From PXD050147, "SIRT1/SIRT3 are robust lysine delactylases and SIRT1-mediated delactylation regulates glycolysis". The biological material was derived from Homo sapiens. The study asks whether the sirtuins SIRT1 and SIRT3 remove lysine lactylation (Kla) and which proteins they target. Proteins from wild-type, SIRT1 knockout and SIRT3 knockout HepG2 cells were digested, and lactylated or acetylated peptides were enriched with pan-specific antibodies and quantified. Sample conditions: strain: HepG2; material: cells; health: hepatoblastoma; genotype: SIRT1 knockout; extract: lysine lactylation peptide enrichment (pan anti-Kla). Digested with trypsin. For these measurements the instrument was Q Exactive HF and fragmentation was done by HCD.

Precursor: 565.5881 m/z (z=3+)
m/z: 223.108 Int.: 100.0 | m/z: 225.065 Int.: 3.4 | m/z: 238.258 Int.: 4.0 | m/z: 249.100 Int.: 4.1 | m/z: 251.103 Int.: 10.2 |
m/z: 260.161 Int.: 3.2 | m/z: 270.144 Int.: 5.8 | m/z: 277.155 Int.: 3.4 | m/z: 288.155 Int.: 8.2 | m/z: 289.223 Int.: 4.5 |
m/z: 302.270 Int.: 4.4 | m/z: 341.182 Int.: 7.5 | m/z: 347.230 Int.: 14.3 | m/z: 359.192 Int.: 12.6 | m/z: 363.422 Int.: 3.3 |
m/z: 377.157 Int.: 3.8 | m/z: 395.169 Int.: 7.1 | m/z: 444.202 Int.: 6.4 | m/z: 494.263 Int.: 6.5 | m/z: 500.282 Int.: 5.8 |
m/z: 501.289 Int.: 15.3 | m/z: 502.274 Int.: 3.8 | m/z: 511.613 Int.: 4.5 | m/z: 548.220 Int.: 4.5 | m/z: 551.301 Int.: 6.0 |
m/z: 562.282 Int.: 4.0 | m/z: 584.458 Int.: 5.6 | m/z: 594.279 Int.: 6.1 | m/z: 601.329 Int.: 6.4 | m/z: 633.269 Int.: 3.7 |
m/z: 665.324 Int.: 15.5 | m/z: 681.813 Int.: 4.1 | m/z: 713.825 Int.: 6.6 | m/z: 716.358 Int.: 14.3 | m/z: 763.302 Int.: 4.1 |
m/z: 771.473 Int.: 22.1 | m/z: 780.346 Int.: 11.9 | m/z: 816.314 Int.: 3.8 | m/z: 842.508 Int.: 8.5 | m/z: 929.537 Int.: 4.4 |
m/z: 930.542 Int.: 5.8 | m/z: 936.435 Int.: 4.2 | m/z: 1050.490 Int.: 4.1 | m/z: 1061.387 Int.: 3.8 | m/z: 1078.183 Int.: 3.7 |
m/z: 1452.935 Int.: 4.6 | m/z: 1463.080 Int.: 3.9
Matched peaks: 223.108 = a2+; 251.103 = b2+; 347.230 = y2+; 377.157 = internal EQH-H2O; 395.169 = internal EQH; 494.263 = y3+; 594.279 = y10++; 601.329 = y5-CH4SO+; 665.324 = y5+; 713.825 = y12-H2O++; 716.358 = y6-CH4SO+; 780.346 = y6+; 816.314 = b7+; 936.435 = y8+; 1050.490 = y9+
Suggested sequence: SYEQHNGVDGNM[+15.9949]K[+72.0211]K
Probability correct: 75%
Also possible: n/a
Neutral mass: 1693.742 Da